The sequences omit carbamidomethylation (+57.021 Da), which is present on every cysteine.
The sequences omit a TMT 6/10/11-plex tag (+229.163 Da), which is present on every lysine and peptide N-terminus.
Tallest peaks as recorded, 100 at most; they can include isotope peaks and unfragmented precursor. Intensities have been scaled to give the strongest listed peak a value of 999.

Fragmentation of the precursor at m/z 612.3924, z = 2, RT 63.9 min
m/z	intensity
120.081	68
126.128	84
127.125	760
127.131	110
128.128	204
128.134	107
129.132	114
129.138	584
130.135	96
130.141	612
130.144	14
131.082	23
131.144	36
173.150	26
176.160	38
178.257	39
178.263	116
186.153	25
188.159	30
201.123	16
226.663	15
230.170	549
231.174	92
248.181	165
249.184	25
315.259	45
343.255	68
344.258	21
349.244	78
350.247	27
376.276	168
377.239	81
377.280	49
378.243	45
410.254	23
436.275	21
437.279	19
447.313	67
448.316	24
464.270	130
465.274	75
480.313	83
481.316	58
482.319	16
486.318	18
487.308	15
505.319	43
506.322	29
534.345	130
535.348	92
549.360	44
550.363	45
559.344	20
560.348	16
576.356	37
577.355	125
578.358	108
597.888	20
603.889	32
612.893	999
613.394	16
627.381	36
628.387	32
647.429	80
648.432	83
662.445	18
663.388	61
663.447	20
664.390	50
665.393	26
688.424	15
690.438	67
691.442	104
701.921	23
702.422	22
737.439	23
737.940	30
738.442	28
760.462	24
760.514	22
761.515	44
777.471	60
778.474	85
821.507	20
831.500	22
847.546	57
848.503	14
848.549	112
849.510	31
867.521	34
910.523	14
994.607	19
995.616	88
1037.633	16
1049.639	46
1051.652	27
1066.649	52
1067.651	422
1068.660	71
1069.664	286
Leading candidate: FSLLSAK
Conf.: 99%
Mods: only the fixed ones
Chemical formula: C52[13C]8H100N10[15N]2O14
Precursor error: +0.9 ppm
Matched intensity: 54%
Bond coverage: 6 of 6
Fragment matches: y1 = 376.276; y2 = 447.313; y3 = 534.345; y4 = 647.429; y5 = 760.514; y6 = 847.546; b1 = 377.239; b2 = 464.270; b3 = 577.355; b4 = 690.438; b5 = 777.471; b6 = 848.503; b3-H2O = 559.344; a1 = 349.244; a2 = 436.275; a3 = 549.360; a4 = 662.445; Imm-F = 120.081; cleaved tag = 230.170; tag reporter = 126.128; tag reporter = 127.125; tag reporter = 127.131; tag reporter = 128.128; tag reporter = 128.134; tag reporter = 129.132; tag reporter = 129.138; tag reporter = 130.135; tag reporter = 130.141; tag reporter = 130.144; tag reporter = 131.144; cleaved tag+i = 231.174; a1+i = 350.247; y1+i = 377.280; b1+i = 378.243; y2+i = 448.316; b2+i = 465.274; y3+i = 535.348

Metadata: Sampled organism(s): Cricetulus griseus. RIPA lysis, DTT/iodoacetamide, SP3 cleanup, on-bead trypsin digestion, TMT10plex labelling, pooling, basic reversed-phase fractionation into 24 fractions; nanoLC C18 90 min gradient, Orbitrap Fusion Lumos, data-dependent top-15 HCD MS2. The sample: tmt channels: CHO-K1-IgG cells, CHL-YN-IgG cells, lung tissue (triplicates); fraction: 23. Cleaved with trypsin. Data were collected with HCD fragmentation on Orbitrap Fusion Lumos.